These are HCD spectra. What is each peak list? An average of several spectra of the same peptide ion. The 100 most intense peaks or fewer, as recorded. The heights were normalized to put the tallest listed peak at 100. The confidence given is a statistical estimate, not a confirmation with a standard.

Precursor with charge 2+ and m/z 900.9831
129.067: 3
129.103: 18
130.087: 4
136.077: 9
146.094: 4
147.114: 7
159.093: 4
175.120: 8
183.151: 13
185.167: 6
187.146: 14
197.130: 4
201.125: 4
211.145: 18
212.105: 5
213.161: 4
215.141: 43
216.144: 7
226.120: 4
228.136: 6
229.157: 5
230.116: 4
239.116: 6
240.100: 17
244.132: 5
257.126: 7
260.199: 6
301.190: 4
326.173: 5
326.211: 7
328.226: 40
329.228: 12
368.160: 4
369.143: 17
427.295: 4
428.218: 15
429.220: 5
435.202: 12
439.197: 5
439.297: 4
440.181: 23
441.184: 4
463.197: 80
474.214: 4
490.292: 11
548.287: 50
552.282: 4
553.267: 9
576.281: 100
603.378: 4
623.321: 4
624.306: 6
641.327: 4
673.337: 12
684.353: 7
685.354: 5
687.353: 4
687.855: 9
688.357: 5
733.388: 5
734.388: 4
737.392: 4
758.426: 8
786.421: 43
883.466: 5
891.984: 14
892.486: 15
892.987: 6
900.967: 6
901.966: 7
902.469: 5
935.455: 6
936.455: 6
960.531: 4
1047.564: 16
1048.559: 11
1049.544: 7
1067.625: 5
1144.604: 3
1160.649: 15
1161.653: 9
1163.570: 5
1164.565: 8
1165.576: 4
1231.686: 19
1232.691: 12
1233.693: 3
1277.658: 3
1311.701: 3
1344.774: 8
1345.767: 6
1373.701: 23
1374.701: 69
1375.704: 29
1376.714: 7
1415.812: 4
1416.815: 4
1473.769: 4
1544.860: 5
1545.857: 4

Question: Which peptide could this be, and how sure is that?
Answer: QQEALALSDELITELK
How sure: 0.99
Close rivals: n/a

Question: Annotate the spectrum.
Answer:
129.103: y1-18
130.087: y1-17
147.114: y1
239.116: b2-18
240.100: b2-17
257.126: b2
260.199: y2
328.226: LIT internal
329.228: LIT internal isotope
368.160: b3-18
369.143: b3-17
439.197: b4-18
440.181: b4-17
441.184: b4-17 isotope
490.292: y4
552.282: b5-18
553.267: b5-17
603.378: y5
623.321: b6-18
624.306: b6-17
641.327: b6
737.392: b7-17
891.984: prec-18^2+
892.486: prec-18^2+ isotope
892.987: prec-18^2+ 2nd isotope
960.531: y8
1047.564: y9
1048.559: y9 isotope
1160.649: y10
1161.653: y10 isotope
1231.686: y11
1232.691: y11 isotope
1233.693: y11 2nd isotope
1311.701: b12
1344.774: y12
1345.767: y12 isotope
1415.812: y13
1416.815: y13 isotope
1544.860: y14
1545.857: y14 isotope

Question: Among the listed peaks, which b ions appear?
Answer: b2, b6 and b12.

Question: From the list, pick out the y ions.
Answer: y1, y2, y4, y5, y8, y9, y10, y11, y12, y13 and y14.